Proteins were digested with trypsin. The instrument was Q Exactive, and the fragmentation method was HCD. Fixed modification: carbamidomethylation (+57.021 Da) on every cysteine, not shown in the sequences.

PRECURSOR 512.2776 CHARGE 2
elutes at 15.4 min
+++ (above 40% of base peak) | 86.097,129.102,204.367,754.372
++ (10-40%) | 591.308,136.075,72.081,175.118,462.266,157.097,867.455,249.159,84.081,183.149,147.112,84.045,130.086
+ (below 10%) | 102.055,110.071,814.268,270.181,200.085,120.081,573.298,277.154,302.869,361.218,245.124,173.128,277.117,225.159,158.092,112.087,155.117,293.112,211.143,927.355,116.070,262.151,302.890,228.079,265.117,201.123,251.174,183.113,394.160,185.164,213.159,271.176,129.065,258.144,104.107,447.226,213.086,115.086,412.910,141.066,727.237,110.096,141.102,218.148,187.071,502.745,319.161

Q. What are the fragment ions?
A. 72.081 [immonium V], 86.097 [immonium L/I], 112.087 [immonium R-NH3], 129.102 [a2], 136.075 [immonium Y], 157.097 [b2], 158.092 [y1-NH3], 173.128 [TV-CO internal], 175.118 [y1], 183.113 [TV-H2O internal], 185.164 [VL-CO internal], 201.123 [TV internal], 213.159 [VL internal], 245.124 [y2-NH3], 249.159 [LY-CO internal], 262.151 [y2], 265.117 [YQ(+0.98)-CO internal], 270.181 [b3], 277.154 [LY internal], 293.112 [YQ(+0.98) internal], 361.218 [y3], 394.160 [YQ(+0.98)T internal], 462.266 [y4], 573.298 [y5-H2O], 591.308 [y5], 754.372 [y6], 867.455 [y7]

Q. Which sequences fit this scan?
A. GVLYQ(+0.98)TVSR
Confidence: 0.99
Other candidates: none found

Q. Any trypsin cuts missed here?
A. None present.